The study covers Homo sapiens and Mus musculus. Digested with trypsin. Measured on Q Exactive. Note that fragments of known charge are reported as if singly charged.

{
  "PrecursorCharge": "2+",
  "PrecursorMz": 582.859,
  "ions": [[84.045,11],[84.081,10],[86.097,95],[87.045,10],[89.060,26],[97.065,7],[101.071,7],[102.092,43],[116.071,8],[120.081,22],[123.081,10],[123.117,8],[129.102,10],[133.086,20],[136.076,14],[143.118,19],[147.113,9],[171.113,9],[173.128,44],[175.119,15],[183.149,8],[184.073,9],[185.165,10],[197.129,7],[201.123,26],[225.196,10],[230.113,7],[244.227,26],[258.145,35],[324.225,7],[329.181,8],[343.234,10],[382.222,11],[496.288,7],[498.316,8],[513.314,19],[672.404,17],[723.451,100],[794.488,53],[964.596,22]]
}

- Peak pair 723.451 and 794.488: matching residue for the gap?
  A residue mass of 71.037, that of alanine (A), matches the observed gap of 71.037.

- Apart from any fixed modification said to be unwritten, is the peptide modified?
  No reportable modification.

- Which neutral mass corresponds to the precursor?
  Evaluating 2 × (m/z − 1.00728) gives 1163.703 Da.

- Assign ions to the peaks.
  175.119 y1+ | 513.314 y4+ | 723.451 y6+ | 794.488 y7+ | 964.596 y9+ | 201.123 b2+ | 258.145 b3+ | 496.288 y4-NH3+ | 173.128 a2+ | 143.118 int(LG-CO) | 171.113 int(LG) | 84.045 imm. Q-NH3 | 86.097 imm. L/I | 101.071 imm. Q

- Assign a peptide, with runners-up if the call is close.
  1. SLGIAPLPLQR: secure

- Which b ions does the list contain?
  b2 and b3.

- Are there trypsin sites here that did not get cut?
  Missed cleavages: none.

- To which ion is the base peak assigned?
  m/z 723.451 represents y6+, namely the last 6 residues (PLPLQR), charge 1+.